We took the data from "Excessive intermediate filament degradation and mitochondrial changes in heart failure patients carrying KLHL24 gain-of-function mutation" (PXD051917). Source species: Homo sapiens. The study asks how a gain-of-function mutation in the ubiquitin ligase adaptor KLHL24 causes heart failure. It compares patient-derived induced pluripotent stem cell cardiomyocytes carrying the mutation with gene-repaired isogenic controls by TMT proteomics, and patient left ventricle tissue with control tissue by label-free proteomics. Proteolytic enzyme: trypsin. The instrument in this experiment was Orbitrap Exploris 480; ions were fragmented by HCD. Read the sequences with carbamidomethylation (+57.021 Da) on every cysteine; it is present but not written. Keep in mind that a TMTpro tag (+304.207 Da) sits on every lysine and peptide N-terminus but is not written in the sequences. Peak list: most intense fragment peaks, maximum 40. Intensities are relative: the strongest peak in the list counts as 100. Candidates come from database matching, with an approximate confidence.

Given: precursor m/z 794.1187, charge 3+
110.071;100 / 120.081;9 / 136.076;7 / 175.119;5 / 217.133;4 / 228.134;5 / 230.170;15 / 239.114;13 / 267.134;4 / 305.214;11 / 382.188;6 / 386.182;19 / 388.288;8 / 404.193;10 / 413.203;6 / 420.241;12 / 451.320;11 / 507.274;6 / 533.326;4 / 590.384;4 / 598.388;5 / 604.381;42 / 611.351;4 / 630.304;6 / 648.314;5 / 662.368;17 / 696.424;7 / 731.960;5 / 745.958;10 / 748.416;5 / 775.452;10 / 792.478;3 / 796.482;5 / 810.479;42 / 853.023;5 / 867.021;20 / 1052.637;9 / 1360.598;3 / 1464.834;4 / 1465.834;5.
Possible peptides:
1. DIEIKPSVELPFHTF: very strong, 99%
Calculated mass: 2379.3335 Da
Mass error: +0.3 ppm
Backbone bonds with an ion: 11 of 14
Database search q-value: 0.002
From protein: Titin (TTN, Q8WZ42)
Residues: 26317-26331
Measured neutral mass: 2379.334 Da
Termini: one end was not made by the enzyme
Stretches of unproven order: P6-S7, P11-F12, T14-F15
Identified fragments:
imm(H): 110.071
imm(F): 120.081
internal HT: 239.114
y_2: 267.134
whole tag: 305.214
internal PFH: 382.188
y_3-H2O: 386.182
y_3: 404.193
internal PSVE: 413.203
b_1: 420.241
b_2: 533.326
b_5++: 604.381
y_5-H2O: 630.304
y_5: 648.314
b_3: 662.368
b_7++: 696.424
b_8++: 745.958
b_4: 775.452
b_9++: 810.479
b_10++: 867.021